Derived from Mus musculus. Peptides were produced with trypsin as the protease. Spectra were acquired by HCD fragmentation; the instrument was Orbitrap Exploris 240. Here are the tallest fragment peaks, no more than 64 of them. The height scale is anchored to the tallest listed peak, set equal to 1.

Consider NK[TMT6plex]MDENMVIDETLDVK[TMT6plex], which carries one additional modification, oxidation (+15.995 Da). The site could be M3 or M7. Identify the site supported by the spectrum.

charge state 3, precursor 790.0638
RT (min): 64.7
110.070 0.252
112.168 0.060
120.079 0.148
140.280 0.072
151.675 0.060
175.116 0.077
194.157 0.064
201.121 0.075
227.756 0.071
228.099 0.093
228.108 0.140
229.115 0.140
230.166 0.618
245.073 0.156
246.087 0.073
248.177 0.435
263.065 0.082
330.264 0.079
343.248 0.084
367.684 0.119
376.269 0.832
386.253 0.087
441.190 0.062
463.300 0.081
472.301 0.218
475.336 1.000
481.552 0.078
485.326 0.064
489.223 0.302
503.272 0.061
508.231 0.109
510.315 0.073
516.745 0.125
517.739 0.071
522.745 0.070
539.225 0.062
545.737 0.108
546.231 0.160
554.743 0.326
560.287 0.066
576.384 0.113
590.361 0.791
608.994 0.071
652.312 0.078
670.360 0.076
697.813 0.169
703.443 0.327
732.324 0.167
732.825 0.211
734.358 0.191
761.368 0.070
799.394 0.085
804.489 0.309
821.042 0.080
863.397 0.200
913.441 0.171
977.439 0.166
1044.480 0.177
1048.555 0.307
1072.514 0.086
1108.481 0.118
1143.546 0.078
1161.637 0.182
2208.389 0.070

The modified residue is M3: NK[TMT6plex]M[Oxidation]DENMVIDETLDVK[TMT6plex]. The ion evidence from b6^2+ at 489.223, b4 at 734.358 and b5 at 863.397 matches a modified M3 and not a modification on M7.

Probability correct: 99%
Matched peaks:
  376.269 y1 +K[TMT6plex]
  475.336 y2 +V
  590.361 y3 +D
  703.443 y4 +L
  804.489 y5 +T
  1048.555 y7 +DE
  1161.637 y8 +I
  472.301 b2 +NK[TMT6plex]
  734.358 b4 +M[Oxidation]D
  367.684 b4^2+
  863.397 b5 +E
  977.439 b6 +N
  489.223 b6^2+
  1108.481 b7 +M
  554.743 b7^2+
  670.360 b4-64
  913.441 b6-64
  1044.480 b7-64
  545.737 b7-18^2+
  546.231 b7-17^2+
  1143.546 b8-64
  201.121 int. ID-28
  229.115 int. ID
  245.073 int. DE
  246.087 int. NM
  263.065 int. M[Oxidation]D
  230.166 whole tag